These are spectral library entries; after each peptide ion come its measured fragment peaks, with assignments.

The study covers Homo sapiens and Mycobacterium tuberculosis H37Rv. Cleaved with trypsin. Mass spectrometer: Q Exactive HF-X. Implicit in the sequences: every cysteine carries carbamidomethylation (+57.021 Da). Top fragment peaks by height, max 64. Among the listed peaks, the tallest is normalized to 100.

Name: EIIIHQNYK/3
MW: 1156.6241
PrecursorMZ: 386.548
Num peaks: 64
102.055 8 a1
102.092 6
110.072 37 imm H
120.081 5
129.066 31
129.102 37 y1-H2O
130.086 16 y1-NH3
136.076 16 imm Y
147.113 19 y1
166.061 14
169.133 5
171.149 27
173.129 7
175.119 13
187.054 3
197.129 96
199.108 6
199.144 6
199.181 40
215.139 18 a2
223.156 4
225.124 4 b2-H2O
227.103 6
227.176 6
234.124 6
237.135 6
251.150 16
266.125 12
286.163 4
286.665 20
287.166 36
310.176 5 y2
327.653 7
345.172 100 y5++
345.223 8
346.227 9
362.157 5
364.235 7 IIH internal
379.208 4 IHQ internal
380.168 6 HQN internal
401.714 42 y6++
406.171 3 QNY internal
420.222 4
424.219 12 y3
439.218 4
458.256 13 y7++
474.266 4
475.271 9
534.268 10 y4-H2O
535.250 16 y4-NH3
543.231 9 HQNY internal
552.278 20 y4
561.240 3
571.327 8
572.323 23
573.325 42
599.378 4
605.326 5
619.258 3
647.254 4
654.299 4
656.314 3
689.337 50 y5
802.422 9 y6
Posterior probability: 99%

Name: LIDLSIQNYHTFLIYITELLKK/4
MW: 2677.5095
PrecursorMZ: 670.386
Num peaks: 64
101.071 5 imm Q
102.055 4 imm E
110.072 9 imm H
115.087 9
116.071 5
120.081 54 imm F
129.102 60 y1-H2O
130.086 16 y1-NH3
136.076 44 imm Y
143.081 8
147.113 22 y1
157.133 7
173.129 18 LS-CO internal
183.113 5 LS-H2O internal
185.165 5
199.180 100 a2
201.123 78 LS internal
226.155 6
227.103 6
227.175 25 b2
229.118 27 ID internal
231.097 6 TE internal
242.186 7 LK internal
244.165 21
249.160 11 IY-CO internal
275.208 18 y2
277.155 5 IY internal
283.144 14
298.139 14 DLS-H2O internal
311.139 6
316.150 12 DLS internal
340.186 5
342.202 23 b3
344.181 9 ITE internal
388.291 10 y3
411.223 11
457.265 7 ITEL internal
501.375 8 y4
504.310 5 y8++
620.328 5
630.417 7 y5
731.466 30 y6
809.448 6
813.966 6
844.550 20 y7
904.426 5
1003.554 5 y16-H2O++
1004.053 15 y16-NH3++
1007.613 30 y8
1012.566 7 y16++
1017.516 6
1069.106 5 y17++
1104.533 7
1105.554 5
1112.621 17 y18++
1120.700 11 y9
1217.635 8
1233.781 6 y10
1332.657 9
1380.852 6 y11
1445.743 6 b12
1481.896 6 y12
1482.906 7 y12 isotope
1618.950 4 y13
Posterior probability: 99%

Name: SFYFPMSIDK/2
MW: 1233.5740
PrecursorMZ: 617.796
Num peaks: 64
101.071 10
102.055 20
110.072 21
120.081 65 imm F
129.102 45 y1-H2O
130.087 15 y1-NH3
136.076 99 imm Y
147.113 28 y1
159.092 9
159.113 23
162.091 7
167.093 6
171.149 61
173.128 7 SI-CO internal
175.119 14
185.165 7
187.108 17
193.097 8
197.129 7
199.144 18
201.123 12 SI internal
204.134 24
207.113 100 a2
215.139 11
216.098 9
229.101 6 PM internal
234.145 10
235.108 40 b2
242.150 7
243.134 10
244.166 7
245.130 6 FP internal
262.140 9 y2
268.166 9
283.144 22 FY-CO internal
298.121 6 PMS-H2O internal
306.157 7
311.139 6 FY internal
316.132 12 PMS internal
319.161 21
345.678 7 y6++
375.224 6 y3
383.229 6
398.171 9 b3
411.206 7
434.215 13
462.256 17 y4
544.244 13 PMSID internal
562.319 16
563.257 23
673.353 7
676.341 18
690.347 63 y6
803.462 12
805.385 35
837.416 23 y7
918.470 11
932.508 9
1000.481 13 y8
1036.532 9
1047.515 12
1055.485 8
1154.561 6
1222.622 6
Posterior probability: 99%

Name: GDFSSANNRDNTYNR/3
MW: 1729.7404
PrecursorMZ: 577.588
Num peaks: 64
101.071 4
103.055 2
110.072 3
112.087 2 imm R-NH3
120.081 100 imm F
127.050 13
129.102 9
130.086 4
131.082 1
136.076 9 imm Y
145.061 6 a2
147.113 5
158.092 1 y1-NH3
162.091 2
173.056 7 b2
175.119 7 y1
207.113 8 FS-CO internal
217.098 3 FS-H2O internal
218.150 1
223.108 3
228.098 1
235.108 9 FS internal
249.160 4
272.135 3 y2-NH3
274.119 3
289.162 2 y2
302.114 1 b3-H2O
304.130 2
320.124 4 b3
321.177 2
343.140 2
361.151 3
362.135 1
389.146 3 b4-H2O
407.156 2 b4
452.225 2 y3
469.726 1 y7++
526.749 4 y8++
553.273 2 y4
565.911 1
571.583 1 p-H2O+++
575.254 2 y9-NH3++
583.769 12 y9++
610.775 2 y10-NH3++
619.287 21 y10++
636.321 1
645.778 1
653.799 3 y11-H2O++
654.292 7 y11-NH3++
658.289 2
662.803 61 y11++
667.317 7 y5
688.309 6
697.314 6 y12-H2O++
697.810 11 y12-NH3++
706.319 85 y12++
711.312 4
745.320 3
770.849 3 y13-H2O++
771.347 3 y13-NH3++
772.339 1
779.854 20 y13++
782.344 3 y6
1036.453 1
Posterior probability: 99%